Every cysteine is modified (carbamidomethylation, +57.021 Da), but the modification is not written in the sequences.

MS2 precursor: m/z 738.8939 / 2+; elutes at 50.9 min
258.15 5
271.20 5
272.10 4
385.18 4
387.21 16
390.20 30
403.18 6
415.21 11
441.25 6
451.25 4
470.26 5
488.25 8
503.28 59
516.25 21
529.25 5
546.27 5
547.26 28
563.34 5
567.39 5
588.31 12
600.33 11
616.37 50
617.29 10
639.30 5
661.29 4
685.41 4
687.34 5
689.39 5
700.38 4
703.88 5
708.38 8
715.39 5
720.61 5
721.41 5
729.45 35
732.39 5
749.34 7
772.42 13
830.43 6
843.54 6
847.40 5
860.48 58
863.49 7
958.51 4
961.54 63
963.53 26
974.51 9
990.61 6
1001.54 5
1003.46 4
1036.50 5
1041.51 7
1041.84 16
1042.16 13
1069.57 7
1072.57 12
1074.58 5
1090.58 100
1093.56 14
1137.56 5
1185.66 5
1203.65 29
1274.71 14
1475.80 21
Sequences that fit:
1. AMALETMLLLDQK, secure
Mods: none
Calculated mass: 1475.7728 Da
Precursor error: +0.3 ppm
Matched intensity: 53%
Bond coverage: 9 of 12
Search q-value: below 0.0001
Stretches of unproven order: A1-M2, D11-K13
Interpreted peaks: y2-NH3 = 258.15 | b4 = 387.21 | y3 = 390.20 | int(LLDQ) = 470.26 | y4 = 503.28 | b5 = 516.25 | y5 = 616.37 | b6 = 617.29 | y6 = 729.45 | y8 = 961.54 | b9 = 974.51 | b10-H2O = 1069.57 | y9-H2O = 1072.57 | y9 = 1090.58 | y10-H2O = 1185.66 | y10 = 1203.65 | y11 = 1274.71

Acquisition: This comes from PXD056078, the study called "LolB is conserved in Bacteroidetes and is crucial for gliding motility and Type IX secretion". The specimen is from Flavobacterium johnsoniae. Proteolysis: trypsin. The peptides were measured on timsTOF Pro.